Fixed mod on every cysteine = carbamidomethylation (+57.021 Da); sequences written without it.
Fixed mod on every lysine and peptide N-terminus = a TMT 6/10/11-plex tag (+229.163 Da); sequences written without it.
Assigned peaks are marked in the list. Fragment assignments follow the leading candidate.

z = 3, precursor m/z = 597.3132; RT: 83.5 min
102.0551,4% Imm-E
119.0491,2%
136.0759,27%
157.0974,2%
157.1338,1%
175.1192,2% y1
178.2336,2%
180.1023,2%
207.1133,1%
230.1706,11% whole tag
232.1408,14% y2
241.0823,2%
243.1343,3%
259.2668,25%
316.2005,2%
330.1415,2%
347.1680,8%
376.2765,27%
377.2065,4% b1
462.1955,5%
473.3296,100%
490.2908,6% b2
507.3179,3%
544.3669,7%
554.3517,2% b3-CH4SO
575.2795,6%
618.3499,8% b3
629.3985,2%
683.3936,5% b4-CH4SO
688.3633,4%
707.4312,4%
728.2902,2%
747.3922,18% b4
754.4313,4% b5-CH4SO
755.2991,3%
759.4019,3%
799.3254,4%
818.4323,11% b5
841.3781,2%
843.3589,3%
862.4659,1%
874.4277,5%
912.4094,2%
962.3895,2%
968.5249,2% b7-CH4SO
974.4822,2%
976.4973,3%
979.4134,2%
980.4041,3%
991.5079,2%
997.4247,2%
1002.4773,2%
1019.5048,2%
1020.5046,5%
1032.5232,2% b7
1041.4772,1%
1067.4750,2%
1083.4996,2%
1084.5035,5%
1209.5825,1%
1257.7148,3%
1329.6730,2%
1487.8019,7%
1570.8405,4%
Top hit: M[Oxidation]LQEAVDALIDNGR, moderate / M[Oxidation]LQEAVDALINDGR, very weak
The order of two neighbouring residues is in doubt.
Measured neutral mass: 1788.918 Da

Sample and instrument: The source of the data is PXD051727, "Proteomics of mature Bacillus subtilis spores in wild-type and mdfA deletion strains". Taxon: Bacillus subtilis PY79. Experimental condition: strain: PY79; material: mature spores; extract: high pH reversed-phase peptide fraction; fraction: 2. Digestion was done with trypsin. Instrument | Orbitrap Fusion.